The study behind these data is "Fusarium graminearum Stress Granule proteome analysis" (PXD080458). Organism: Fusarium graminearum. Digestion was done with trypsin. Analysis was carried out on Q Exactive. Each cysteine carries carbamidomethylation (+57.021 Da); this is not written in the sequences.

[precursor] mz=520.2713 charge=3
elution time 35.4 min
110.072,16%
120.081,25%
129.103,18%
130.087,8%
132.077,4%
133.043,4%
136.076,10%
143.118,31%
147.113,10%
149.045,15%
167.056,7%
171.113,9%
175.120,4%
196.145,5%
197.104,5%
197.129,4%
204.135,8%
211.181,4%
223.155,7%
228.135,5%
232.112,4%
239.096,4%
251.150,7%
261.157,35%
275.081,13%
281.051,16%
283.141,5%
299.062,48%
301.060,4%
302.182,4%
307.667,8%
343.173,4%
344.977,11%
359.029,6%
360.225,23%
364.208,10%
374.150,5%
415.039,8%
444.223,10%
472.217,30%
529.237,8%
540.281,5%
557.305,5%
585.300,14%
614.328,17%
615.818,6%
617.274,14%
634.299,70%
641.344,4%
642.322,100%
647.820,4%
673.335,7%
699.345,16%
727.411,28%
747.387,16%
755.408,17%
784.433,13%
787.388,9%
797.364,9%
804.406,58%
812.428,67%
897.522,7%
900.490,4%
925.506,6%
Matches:
  GREEIGLGLNCVGGK [99%]
Modified residues: only the fixed ones | Chemical formula: C64H111N21O22S | Mass error: -0.8 ppm | Intensity explained: 68% | Precursor neutral mass: 1557.792 Da | Residues the ladder does not order: G1-E3, N10-C11
Fragment assignments:
110.072,16% <unknown>
120.081,25% <unknown>
129.103,18% <y1-H2O>
130.087,8% <y1-NH3>
132.077,4% <unknown>
133.043,4% <Imm-C(cam)>
136.076,10% <unknown>
143.118,31% <int. IG-CO>
147.113,10% <y1>
149.045,15% <unknown>
167.056,7% <unknown>
171.113,9% <int. IG>
175.120,4% <unknown>
196.145,5% <unknown>
197.104,5% <b2-NH3>
197.129,4% <unknown>
204.135,8% <y2>
211.181,4% <unknown>
223.155,7% <unknown>
228.135,5% <int. LN>
232.112,4% <unknown>
239.096,4% <unknown>
251.150,7% <unknown>
261.157,35% <y3>
275.081,13% <int. NC>
281.051,16% <unknown>
283.141,5% <unknown>
299.062,48% <unknown>
301.060,4% <unknown>
302.182,4% <unknown>
307.667,8% <unknown>
343.173,4% <b3>
344.977,11% <unknown>
359.029,6% <unknown>
360.225,23% <y4>
364.208,10% <unknown>
374.150,5% <int. NCV>
415.039,8% <unknown>
444.223,10% <a4>
472.217,30% <b4>
529.237,8% <unknown>
540.281,5% <unknown>
557.305,5% <a5>
585.300,14% <b5>
614.328,17% <a6>
615.818,6% <unknown>
617.274,14% <y6-NH3>
634.299,70% <y6>
641.344,4% <unknown>
642.322,100% <b6>
647.820,4% <unknown>
673.335,7% <unknown>
699.345,16% <unknown>
727.411,28% <a7>
747.387,16% <y7>
755.408,17% <b7>
784.433,13% <a8>
787.388,9% <unknown>
797.364,9% <unknown>
804.406,58% <y8>
812.428,67% <b8>
897.522,7% <a9>
900.490,4% <unknown>
925.506,6% <b9>